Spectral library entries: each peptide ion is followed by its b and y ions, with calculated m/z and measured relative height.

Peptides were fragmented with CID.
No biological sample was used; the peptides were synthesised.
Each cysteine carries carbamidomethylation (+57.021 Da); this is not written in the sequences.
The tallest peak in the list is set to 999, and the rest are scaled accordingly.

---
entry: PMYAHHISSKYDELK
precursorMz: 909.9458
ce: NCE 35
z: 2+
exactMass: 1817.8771
Mz: [260.197, 389.239, 392.164, 425.705, 463.201, 469.221, 485.248, 504.266, 512.737, 600.260, 610.320, 658.316, 667.330, 678.849, 714.367, 715.830, 737.319, 780.351, 795.425, 795.899, 836.893, 850.403, 861.419, 882.457, 937.435, 969.489, 1024.467, 1082.573, 1152.562, 1219.632, 1315.625, 1356.691, 1427.728, 1430.652, 1559.695, 1590.791, 1672.779]
i: [6, 73, 59, 12, 71, 80, 34, 63, 21, 287, 59, 40, 178, 62, 92, 74, 388, 310, 380, 380, 999, 458, 108, 282, 105, 431, 38, 330, 128, 573, 17, 316, 87, 235, 110, 17, 13]
assignment: ["y2", "y3", "b3", "b7^2", "b4", "b8^2", "y8^2", "y4", "b9^2", "b5", "y10^2", "b11^2", "y5", "y11^2", "y12^2", "b12^2", "b6", "b13^2", "y6", "y13^2", "b14^2", "b7", "y14^2", "y7", "b8", "y8", "b9", "y9", "b10", "y10", "b11", "y11", "y12", "b12", "b13", "y13", "b14"]

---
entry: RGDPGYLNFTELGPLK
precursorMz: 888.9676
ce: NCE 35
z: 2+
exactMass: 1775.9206
Mz: [260.197, 329.157, 357.250, 414.271, 426.210, 437.214, 483.231, 510.749, 527.355, 561.272, 566.324, 625.794, 646.294, 656.398, 676.366, 682.336, 710.846, 724.893, 757.445, 759.373, 759.378, 782.406, 810.917, 815.915, 873.421, 904.514, 1018.557, 1020.490, 1121.537, 1131.641, 1250.580, 1294.704, 1351.726, 1363.664, 1420.686, 1448.778, 1517.738, 1563.805, 1620.827, 1630.822]
i: [3, 566, 56, 111, 6, 2, 10, 18, 156, 9, 6, 8, 45, 42, 5, 66, 66, 15, 70, 95, 95, 4, 11, 13, 59, 56, 56, 61, 49, 38, 284, 14, 21, 198, 208, 999, 2, 8, 11, 70]
assignment: ["y2", "b3", "y3", "y4", "b4", "b8^2", "b5", "b9^2", "y5", "b10^2", "y10^2", "b11^2", "b6", "y6", "y12^2", "b12^2", "b13^2", "y13^2", "y7", "b14^2", "b7", "y14^2", "y15^2", "b15^2", "b8", "y8", "y9", "b9", "b10", "y10", "b11", "y11", "y12", "b12", "b13", "y13", "b14", "y14", "y15", "b15"]

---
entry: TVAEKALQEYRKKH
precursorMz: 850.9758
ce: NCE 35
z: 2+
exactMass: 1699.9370
Mz: [272.160, 284.172, 401.203, 412.267, 494.770, 529.298, 567.295, 568.368, 600.335, 645.346, 650.878, 709.394, 713.419, 715.399, 731.431, 773.441, 860.474, 970.520, 988.532, 1101.616, 1133.584, 1172.653, 1289.685, 1300.748, 1417.780, 1500.828, 1545.875]
i: [2, 3, 15, 22, 3, 4, 3, 13, 16, 6, 34, 33, 14, 8, 32, 999, 11, 33, 39, 23, 1, 35, 22, 4, 38, 5, 47]
assignment: ["b3", "y2", "b4", "y3", "y7^2", "b5", "b10^2", "y4", "b6", "b11^2", "y10^2", "b12^2", "b7", "y11^2", "y5", "b13^2", "y6", "b9", "y7", "y8", "b10", "y9", "b11", "y10", "b12", "y12", "b13"]

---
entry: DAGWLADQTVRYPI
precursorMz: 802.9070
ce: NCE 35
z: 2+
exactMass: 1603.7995
Mz: [229.155, 244.093, 392.218, 430.172, 543.256, 548.319, 588.325, 607.302, 614.293, 647.388, 688.833, 709.875, 729.320, 737.360, 748.435, 857.379, 876.494, 958.427, 991.521, 1057.495, 1062.558, 1175.642, 1213.596, 1361.721, 1376.659, 1473.712]
i: [104, 6, 474, 59, 83, 611, 10, 363, 78, 99, 291, 78, 69, 404, 110, 48, 54, 67, 143, 251, 180, 117, 876, 4, 999, 1]
assignment: ["y2", "b3", "y3", "b4", "b5", "y4", "y10^2", "b11^2", "b6", "y5", "b12^2", "y12^2", "b7", "b13^2", "y6", "b8", "y7", "b9", "y8", "b10", "y9", "y10", "b11", "y11", "b12", "b13"]

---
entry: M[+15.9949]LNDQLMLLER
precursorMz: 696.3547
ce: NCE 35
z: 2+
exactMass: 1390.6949
Mz: [261.127, 304.162, 331.189, 375.170, 387.731, 417.246, 451.760, 490.197, 509.273, 530.330, 566.295, 618.255, 622.837, 661.370, 731.339, 774.454, 862.380, 902.513, 975.464, 1017.540, 1088.548, 1131.583, 1217.590, 1244.667]
i: [252, 459, 14, 122, 18, 999, 27, 176, 65, 969, 93, 205, 119, 915, 265, 551, 317, 286, 340, 427, 334, 842, 146, 45]
assignment: ["b2", "y2", "y5^2", "b3", "y6^2", "y3", "y7^2", "b4", "y8^2", "y4", "y9^2", "b5", "y10^2", "y5", "b6", "y6", "b7", "y7", "b8", "y8", "b9", "y9", "b10", "y10"]

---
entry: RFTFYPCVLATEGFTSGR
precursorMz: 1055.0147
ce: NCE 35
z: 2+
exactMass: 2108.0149
Mz: [304.177, 319.172, 405.224, 420.220, 463.222, 552.293, 567.289, 569.299, 592.800, 624.310, 628.318, 649.314, 715.356, 743.363, 753.353, 771.874, 779.372, 812.409, 845.408, 854.400, 903.430, 925.437, 939.448, 967.959, 972.440, 1038.521, 1071.508, 1137.590, 1184.592, 1255.629, 1297.620, 1356.677, 1394.673, 1485.719, 1542.741, 1557.737, 1689.809, 1704.805, 1790.857, 1805.853, 1877.889, 1934.911, 1952.921]
i: [8, 12, 24, 34, 64, 125, 56, 28, 30, 755, 43, 22, 379, 27, 99, 57, 33, 75, 22, 161, 7, 250, 18, 26, 138, 297, 222, 118, 436, 359, 100, 140, 890, 999, 56, 218, 94, 125, 55, 141, 22, 131, 307]
assignment: ["b2", "y3", "b3", "y4", "y9^2", "b4", "y5", "y11^2", "b9^2", "y6", "b10^2", "y12^2", "b5", "b12^2", "y7", "b13^2", "y14^2", "b6", "b14^2", "y8", "y16^2", "y9", "b16^2", "b17^2", "b7", "y10", "b8", "y11", "b9", "b10", "y12", "b11", "y13", "b12", "b13", "y14", "b14", "y15", "b15", "y16", "b16", "b17", "y17"]

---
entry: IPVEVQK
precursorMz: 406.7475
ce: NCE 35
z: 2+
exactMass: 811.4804
Mz: [147.113, 211.144, 275.171, 301.679, 310.213, 350.205, 374.240, 439.255, 503.282, 538.324, 602.351, 666.382, 699.404]
i: [9, 46, 2, 17, 9, 999, 17, 6, 33, 9, 202, 24, 297]
assignment: ["y1", "b2", "y2", "y5^2", "b3", "y6^2", "y3", "b4", "y4", "b5", "y5", "b6", "y6"]

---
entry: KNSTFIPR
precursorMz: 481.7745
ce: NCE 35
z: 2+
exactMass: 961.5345
Mz: [175.119, 216.116, 243.145, 272.172, 317.190, 330.177, 346.192, 360.706, 385.256, 417.727, 431.225, 532.324, 578.293, 633.372, 691.377, 720.404, 788.430, 834.447]
i: [38, 5, 87, 184, 2, 44, 9, 37, 118, 58, 16, 184, 18, 126, 101, 550, 24, 999]
assignment: ["y1", "b4^2", "b2", "y2", "y5^2", "b3", "b6^2", "y6^2", "y3", "y7^2", "b4", "y4", "b5", "y5", "b6", "y6", "b7", "y7"]